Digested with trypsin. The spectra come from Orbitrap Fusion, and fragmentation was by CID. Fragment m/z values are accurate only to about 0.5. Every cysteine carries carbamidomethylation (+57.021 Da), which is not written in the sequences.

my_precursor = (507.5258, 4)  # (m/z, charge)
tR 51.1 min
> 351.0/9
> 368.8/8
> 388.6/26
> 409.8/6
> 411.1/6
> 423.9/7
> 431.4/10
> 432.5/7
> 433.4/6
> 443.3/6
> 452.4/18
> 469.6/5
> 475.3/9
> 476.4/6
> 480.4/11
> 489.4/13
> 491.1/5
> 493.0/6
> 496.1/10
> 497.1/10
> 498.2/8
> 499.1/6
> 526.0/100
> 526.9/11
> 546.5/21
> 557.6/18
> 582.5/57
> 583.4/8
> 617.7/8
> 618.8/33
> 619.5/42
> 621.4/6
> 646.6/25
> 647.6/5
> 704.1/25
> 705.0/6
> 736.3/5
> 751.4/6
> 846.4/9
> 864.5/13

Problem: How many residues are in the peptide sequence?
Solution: Length: 18 residues.

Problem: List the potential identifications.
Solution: ISHVAIDGALFQDEVEKR
Match confidence: high, 99%

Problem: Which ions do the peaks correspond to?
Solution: [(368.8, "b7++"), (431.4, "y11+++"), (452.4, "y7++"), (480.4, "b10-H2O++ or a5"), (489.4, "b10++"), (526.0, "y8++"), (582.5, "y9++"), (621.4, "b6"), (646.6, "y11++"), (704.1, "y12++"), (736.3, "b7"), (846.4, "b9-H2O"), (864.5, "b9")]

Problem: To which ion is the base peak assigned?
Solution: The peak at m/z 526.0 belongs to y8++, i.e. the last 8 residues (FQDEVEKR), charge 2+.

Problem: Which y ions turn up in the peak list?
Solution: y7, y8, y9, y11 and y12.